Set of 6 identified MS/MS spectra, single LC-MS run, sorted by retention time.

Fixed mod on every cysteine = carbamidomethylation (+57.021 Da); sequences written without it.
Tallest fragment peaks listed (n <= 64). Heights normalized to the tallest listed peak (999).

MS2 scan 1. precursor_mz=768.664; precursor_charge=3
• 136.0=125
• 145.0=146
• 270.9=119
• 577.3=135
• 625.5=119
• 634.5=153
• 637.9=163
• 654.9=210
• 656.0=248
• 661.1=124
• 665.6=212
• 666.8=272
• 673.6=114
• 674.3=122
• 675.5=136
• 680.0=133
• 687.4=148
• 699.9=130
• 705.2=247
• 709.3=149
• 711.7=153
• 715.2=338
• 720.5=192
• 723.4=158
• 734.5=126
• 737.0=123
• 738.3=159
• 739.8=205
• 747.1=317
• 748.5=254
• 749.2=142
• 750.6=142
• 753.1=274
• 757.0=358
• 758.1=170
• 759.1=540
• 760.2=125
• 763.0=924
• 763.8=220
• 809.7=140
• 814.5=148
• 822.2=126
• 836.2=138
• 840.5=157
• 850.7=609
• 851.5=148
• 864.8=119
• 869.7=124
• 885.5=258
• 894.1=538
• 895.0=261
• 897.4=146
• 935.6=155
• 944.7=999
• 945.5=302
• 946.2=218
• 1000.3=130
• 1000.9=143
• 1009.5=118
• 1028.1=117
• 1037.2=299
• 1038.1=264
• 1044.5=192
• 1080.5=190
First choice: SGSGQTSGFGQHESGSGQSSGYSK - high, 85%
Fragment assignments:
y11	1044.5
y13++	656.0
y15++	748.5
y16++	822.2
y17++	850.7
y18++	894.1
y19++	944.7
y21++	1037.2
y22++	1080.5
b2	145.0
b14++	674.3
precursor-H2O+++	763.0
imm. Y	136.0

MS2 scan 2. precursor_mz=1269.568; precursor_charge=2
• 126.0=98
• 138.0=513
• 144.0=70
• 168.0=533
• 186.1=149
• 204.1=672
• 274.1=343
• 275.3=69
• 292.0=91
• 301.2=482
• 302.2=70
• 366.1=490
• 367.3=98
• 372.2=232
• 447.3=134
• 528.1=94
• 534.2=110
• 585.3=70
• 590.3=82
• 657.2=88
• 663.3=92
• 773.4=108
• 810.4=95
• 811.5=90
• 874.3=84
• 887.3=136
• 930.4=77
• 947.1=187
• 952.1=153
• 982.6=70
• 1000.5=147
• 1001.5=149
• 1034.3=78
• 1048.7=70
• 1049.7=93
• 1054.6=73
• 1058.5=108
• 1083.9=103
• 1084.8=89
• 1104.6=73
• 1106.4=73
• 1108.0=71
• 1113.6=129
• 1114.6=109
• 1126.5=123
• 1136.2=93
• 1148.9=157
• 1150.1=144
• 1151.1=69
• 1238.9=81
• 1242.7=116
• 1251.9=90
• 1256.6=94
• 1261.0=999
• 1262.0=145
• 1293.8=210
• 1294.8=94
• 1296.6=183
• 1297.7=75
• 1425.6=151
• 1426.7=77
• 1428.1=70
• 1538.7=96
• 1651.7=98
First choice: EIETYHNLLEGGQEDFESS[+27.9949]GAGK - high, 85%
Fragment assignments:
y2	204.1
y5	447.3
y6	534.2
y7	663.3
y8	810.4
y10	1054.6
y13	1296.6
y14	1425.6
y15	1538.7
y16	1651.7
y18++	952.1
y21++	1148.9
b3	372.2
b6	773.4
b7	887.3
b8	1000.5
b9	1113.6
b10	1242.7
y2-H2O	186.1
b8-H2O	982.6
b9 13C	1114.6
y13 13C	1297.7
y14 13C	1426.7

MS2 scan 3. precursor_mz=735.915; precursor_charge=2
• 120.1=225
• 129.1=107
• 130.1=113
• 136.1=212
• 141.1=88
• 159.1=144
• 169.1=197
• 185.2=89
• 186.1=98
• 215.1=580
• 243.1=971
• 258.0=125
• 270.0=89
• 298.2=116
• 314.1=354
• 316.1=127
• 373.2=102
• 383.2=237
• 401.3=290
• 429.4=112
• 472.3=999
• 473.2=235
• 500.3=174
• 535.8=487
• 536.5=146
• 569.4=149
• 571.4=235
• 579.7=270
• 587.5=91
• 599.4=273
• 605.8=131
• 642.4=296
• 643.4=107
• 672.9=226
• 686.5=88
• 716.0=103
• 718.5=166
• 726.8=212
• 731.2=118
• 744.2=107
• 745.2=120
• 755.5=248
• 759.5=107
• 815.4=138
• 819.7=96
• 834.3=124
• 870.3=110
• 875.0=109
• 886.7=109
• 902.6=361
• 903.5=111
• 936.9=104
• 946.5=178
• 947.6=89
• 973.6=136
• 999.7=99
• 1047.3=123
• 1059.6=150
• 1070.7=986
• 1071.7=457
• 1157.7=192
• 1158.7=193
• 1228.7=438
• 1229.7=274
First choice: LEASPAFLAVPVEK - very high, 99%
Fragment assignments:
y4	472.3
y5	571.4
y6	642.4
y7	755.5
y8	902.6
y9	973.6
y10	1070.7
y10++	535.8
y11	1157.7
y12	1228.7
b2	243.1
b3	314.1
b4	401.3
b6	569.4
b10	999.7
y1-H2O	129.1
y1-NH3	130.1
b4-H2O	383.2
a2	215.1
a4	373.2
precursor-H2O++	726.8
imm. F	120.1
y4 13C	473.2
y6 13C	643.4
y8 13C	903.5
y10 13C	1071.7
y12 13C	1229.7

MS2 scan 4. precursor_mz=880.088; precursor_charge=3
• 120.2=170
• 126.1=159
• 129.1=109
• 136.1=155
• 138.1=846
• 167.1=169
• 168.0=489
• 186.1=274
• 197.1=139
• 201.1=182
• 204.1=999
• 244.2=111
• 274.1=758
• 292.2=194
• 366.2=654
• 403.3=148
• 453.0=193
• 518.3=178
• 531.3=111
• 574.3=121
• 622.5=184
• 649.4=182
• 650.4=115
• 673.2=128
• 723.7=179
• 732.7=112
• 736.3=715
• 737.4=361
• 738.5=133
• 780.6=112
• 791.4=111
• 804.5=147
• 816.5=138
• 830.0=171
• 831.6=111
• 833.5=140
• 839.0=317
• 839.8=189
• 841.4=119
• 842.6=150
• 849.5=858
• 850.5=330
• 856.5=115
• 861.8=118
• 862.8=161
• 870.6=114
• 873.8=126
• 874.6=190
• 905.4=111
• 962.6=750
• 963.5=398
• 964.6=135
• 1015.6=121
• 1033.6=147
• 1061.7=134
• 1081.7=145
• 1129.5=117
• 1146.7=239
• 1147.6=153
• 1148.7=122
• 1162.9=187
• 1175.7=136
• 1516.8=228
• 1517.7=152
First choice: AELSQM[+15.9949]QTQISETNVILSMDNNR - very high, 99%
Fragment assignments:
y3	403.3
y4	518.3
y5	649.4
y6	736.3
y7	849.5
y8	962.6
y10	1175.7
b2	201.1
b7	804.5
b8	905.4
b9	1033.6
b10	1146.7
b13++	732.7
b15++	839.0
b9-H2O	1015.6
b10-NH3	1129.5
b14-H2O++	780.6
b15-H2O++	830.0
y6 13C	737.4
y7 13C	850.5
y8 13C	963.5
b10 13C	1147.6

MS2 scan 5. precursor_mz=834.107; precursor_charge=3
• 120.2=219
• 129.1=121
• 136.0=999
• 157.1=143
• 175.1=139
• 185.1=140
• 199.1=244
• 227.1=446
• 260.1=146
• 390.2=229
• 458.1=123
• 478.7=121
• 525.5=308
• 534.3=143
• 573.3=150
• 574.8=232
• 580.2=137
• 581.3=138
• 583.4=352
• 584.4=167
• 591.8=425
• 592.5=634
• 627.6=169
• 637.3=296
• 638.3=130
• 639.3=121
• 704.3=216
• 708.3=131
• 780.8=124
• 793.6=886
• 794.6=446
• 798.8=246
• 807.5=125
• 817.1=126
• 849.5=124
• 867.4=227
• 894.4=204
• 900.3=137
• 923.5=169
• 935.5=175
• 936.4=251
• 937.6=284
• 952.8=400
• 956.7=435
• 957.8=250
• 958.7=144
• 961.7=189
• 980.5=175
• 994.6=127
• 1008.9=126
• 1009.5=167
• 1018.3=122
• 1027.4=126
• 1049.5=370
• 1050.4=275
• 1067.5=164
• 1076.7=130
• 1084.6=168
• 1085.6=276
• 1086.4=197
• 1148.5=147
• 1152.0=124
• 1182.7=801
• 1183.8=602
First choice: ALYGYATTADGYAPEYPLPLIIK - very high, 99%
Fragment assignments:
y2	260.1
y5	583.4
y7	793.6
y8	956.7
y9	1085.6
y10	1182.7
y10++	591.8
y11++	627.6
b2	185.1
b10	1027.4
b11	1084.6
b14++	708.3
y1-H2O	129.1
b10-H2O	1009.5
a2	157.1
imm. Y	136.0
y5 13C	584.4
y7 13C	794.6
y8 13C	957.8
y10 13C	1183.8

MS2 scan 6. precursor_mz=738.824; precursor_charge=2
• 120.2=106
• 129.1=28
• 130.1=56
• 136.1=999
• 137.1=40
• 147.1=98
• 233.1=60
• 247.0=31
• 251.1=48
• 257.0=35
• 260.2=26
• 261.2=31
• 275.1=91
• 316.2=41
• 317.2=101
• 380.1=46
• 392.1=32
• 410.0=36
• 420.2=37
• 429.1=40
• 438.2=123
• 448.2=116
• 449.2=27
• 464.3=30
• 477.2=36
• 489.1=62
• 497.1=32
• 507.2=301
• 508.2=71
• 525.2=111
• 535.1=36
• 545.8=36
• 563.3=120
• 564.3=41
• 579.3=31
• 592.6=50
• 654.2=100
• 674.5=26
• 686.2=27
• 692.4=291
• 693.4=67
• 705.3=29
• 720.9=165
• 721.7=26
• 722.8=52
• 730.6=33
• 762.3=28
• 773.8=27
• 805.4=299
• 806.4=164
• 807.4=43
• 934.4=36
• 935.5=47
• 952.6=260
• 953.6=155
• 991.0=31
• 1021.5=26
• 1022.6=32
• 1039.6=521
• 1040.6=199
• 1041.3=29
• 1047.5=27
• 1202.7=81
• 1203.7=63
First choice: [+27.9949]-DMYSFLEDMGLK - high, 85%
Fragment assignments:
y1	147.1
y2	260.2
y3	317.2
y4	448.2
y5	563.3
y6	692.4
y7	805.4
y8	952.6
y9	1039.6
y10	1202.7
b2	275.1
b3	438.2
b4	525.2
y1-H2O	129.1
y1-NH3	130.1
y8-H2O	934.4
y8-NH3	935.5
y9-H2O	1021.5
b2-H2O	257.0
b3-H2O	420.2
b4-H2O	507.2
b5-H2O	654.2
a4	497.1
imm. F	120.2
imm. Y	136.1
y4 13C	449.2
y5 13C	564.3
y6 13C	693.4
y7 13C	806.4
y8 13C	953.6
y9 13C	1040.6
y10 13C	1203.7

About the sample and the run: Origin (species): Homo sapiens. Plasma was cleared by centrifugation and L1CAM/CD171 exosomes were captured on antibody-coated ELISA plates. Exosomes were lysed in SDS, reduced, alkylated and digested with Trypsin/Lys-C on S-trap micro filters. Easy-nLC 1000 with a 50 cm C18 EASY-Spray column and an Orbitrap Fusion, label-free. Sample details: material: neuron-derived exosomes from blood plasma; clinical group: Parkinson disease; extract: L1CAM immunocapture, S-trap tryptic digest. The digestion used trypsin. The instrument was Orbitrap Fusion, and the fragmentation method was HCD. Fragment m/z values are accurate only to about 0.5.